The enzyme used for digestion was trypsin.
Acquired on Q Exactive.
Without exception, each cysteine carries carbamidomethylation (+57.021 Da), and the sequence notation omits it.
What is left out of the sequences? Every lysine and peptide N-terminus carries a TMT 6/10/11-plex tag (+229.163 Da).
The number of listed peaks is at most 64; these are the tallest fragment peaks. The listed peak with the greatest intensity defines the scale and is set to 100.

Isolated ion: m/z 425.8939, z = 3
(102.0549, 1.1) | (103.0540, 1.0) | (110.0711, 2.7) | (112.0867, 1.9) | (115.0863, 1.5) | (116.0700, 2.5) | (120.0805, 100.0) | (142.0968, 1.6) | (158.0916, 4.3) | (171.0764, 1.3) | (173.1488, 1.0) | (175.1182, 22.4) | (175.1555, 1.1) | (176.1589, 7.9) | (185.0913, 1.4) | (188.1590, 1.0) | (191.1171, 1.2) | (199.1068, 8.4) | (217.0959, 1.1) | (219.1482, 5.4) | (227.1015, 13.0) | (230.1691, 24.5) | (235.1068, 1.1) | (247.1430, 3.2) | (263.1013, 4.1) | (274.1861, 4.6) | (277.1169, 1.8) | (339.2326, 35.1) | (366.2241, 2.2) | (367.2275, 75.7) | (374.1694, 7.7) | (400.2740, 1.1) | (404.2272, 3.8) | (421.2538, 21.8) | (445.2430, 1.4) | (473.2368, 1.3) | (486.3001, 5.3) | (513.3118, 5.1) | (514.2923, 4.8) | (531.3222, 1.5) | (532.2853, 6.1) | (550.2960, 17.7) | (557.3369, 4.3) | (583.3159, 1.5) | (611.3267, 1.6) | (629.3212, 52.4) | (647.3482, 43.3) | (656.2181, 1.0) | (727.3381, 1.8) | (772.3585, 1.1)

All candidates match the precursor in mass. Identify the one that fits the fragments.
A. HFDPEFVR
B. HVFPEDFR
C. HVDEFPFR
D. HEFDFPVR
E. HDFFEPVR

A
b and y ions matched in the spectrum: 8 for A, 2 for B, 2 for C, 3 for D and 5 for E.

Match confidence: confident, 99%
What each peak is: 175.1182 is y1, 274.1861 is y2, 421.2538 is y3, 550.2960 is y4, 647.3482 is y5, 367.2275 is b1, 514.2923 is b2, 629.3212 is b3, 158.0916 is y1-NH3, 404.2272 is y3-NH3, 532.2853 is y4-H2O, 339.2326 is a1, 486.3001 is a2, 199.1068 is int PE-CO, 219.1482 is int FV-CO, 227.1015 is int PE, 235.1068 is int FD-CO, 247.1430 is int FV, 263.1013 is int FD, 277.1169 is int EF, 374.1694 is int PEF, 473.2368 is int PEFV, 102.0549 is immonium E, 110.0711 is immonium H, 112.0867 is immonium R-NH3, 120.0805 is immonium F, 230.1691 is intact tag